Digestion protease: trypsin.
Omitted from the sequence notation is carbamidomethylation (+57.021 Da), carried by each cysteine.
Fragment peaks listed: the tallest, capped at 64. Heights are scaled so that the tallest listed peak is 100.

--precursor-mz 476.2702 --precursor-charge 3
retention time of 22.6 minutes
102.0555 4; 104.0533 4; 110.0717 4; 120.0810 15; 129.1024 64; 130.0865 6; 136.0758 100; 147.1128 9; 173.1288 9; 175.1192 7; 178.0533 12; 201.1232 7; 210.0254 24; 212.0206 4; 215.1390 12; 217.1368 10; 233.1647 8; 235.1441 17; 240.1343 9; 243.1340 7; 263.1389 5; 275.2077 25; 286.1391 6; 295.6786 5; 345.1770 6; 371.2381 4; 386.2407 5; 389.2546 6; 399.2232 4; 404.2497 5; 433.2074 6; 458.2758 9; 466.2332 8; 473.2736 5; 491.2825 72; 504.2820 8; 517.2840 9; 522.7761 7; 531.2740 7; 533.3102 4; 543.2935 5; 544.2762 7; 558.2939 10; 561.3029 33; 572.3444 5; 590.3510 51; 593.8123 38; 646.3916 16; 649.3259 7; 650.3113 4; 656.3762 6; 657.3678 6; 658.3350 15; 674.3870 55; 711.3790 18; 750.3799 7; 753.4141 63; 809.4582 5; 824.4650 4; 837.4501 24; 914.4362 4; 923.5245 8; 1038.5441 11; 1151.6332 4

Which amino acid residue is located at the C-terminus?
It is lysine (K).

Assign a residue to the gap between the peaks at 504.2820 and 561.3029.
The step is 57.0209; glycine (G) has residue mass 57.0215 and matches it.

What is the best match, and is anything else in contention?
KFLDGIYVSEKK, 99%

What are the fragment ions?
imm Y 136.08
y4 491.28
y1-H2O 129.10
y6 753.41
b6 674.39
y5 590.35
b5 561.30
y2 275.21
b7 837.45
int. YV-CO 235.14
a6 646.39
imm F 120.08
y9 1038.54
y1 147.11
y8 923.52
b4 504.28
b5-NH3 544.28
b3 389.25
int. LDG 286.14
int. SEK 345.18
int. FLDG 433.21
y1-NH3 130.09
b6-H2O 656.38
a7 809.46
b5-H2O 543.29
y3 404.25
int. YV 263.14
y4-H2O 473.27
y5^2+ 295.68
y5-H2O 572.34
y3-H2O 386.24
int. LDGI 399.22
y10 1151.63
imm E 102.06
a5 533.31

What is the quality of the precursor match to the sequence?
The error is +1.4 ppm, given a calculated m/z of 476.2695.

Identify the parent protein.
Ribosomal protein L6, putative (ACA1_094930, L8GJF7), residues 173 to 184.

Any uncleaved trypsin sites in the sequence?
The peptide has 2, after K1 and K11.